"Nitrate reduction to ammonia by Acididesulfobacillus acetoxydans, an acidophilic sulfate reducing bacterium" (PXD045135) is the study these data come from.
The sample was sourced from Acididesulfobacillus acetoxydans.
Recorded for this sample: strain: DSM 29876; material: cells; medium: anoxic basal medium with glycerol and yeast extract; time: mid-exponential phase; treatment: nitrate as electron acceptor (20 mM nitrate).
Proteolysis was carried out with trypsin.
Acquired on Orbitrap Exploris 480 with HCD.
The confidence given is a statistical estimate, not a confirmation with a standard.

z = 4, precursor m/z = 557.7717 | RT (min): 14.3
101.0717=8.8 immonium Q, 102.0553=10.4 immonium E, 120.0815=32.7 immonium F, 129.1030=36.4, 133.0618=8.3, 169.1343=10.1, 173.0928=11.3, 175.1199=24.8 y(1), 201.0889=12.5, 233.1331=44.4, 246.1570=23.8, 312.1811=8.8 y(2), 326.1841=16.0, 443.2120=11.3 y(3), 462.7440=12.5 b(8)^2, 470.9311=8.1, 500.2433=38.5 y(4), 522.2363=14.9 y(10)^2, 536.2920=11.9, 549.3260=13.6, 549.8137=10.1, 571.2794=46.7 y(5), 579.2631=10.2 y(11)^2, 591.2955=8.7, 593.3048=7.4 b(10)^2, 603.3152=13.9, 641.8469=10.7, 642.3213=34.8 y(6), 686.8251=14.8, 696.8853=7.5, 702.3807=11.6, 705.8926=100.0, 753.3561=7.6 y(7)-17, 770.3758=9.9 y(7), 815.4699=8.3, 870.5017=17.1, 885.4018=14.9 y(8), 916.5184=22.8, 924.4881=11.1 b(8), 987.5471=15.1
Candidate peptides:
1) VKHETSLEFNSADQAAGMHR [confident]
Molecular formula: C93H146N30O32S
Protein's organism: Acididesulfobacillus acetoxydans
Precursor neutral mass: 2227.058 Da
Order taken from the database: V1-E8, S11-A12
Another precursor seems to contribute: KATLVEIDAR (2+), giving y(2) 246.1570, y(5) 603.3152, y(6) 702.3807, y(7) 815.4699, b(8) 870.5017, y(8) 916.5184, y(9) 987.5471